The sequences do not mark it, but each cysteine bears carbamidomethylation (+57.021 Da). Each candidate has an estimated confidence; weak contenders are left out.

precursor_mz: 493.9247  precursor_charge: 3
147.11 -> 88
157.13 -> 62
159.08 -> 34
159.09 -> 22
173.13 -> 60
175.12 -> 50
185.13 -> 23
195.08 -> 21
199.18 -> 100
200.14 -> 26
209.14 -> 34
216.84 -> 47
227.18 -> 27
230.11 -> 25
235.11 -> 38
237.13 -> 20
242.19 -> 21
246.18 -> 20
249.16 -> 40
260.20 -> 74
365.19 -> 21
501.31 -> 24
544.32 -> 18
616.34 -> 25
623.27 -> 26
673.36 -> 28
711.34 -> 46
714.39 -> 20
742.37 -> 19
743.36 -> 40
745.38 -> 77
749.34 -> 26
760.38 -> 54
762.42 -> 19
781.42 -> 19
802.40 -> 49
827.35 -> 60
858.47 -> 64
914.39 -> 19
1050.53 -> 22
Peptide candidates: {"TQSISSNTNMLRK": 0.90}
Modified residues: none
Formula: C59H106N20O22S
Mass error: +0.8 ppm
Explained intensity: 16%
Bond coverage: 4 of 12
Measured neutral mass: 1478.752 Da
Peaks accounted for: 147.11 (y_1) | 200.14 (y_3-NH3²⁺) | 230.11 (b_2) | 762.42 (y_6) | 858.47 (y_7-H2O) | 1050.53 (y_9)

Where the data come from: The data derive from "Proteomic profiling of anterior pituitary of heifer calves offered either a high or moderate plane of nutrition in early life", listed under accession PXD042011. Source species: Bos taurus. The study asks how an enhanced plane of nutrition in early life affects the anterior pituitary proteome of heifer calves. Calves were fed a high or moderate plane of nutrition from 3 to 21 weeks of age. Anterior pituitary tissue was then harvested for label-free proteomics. Recorded for this sample: material: anterior pituitary; time: 21 weeks of age. Digestion protease: trypsin. Instrument: Q Exactive HF (fragmentation by HCD).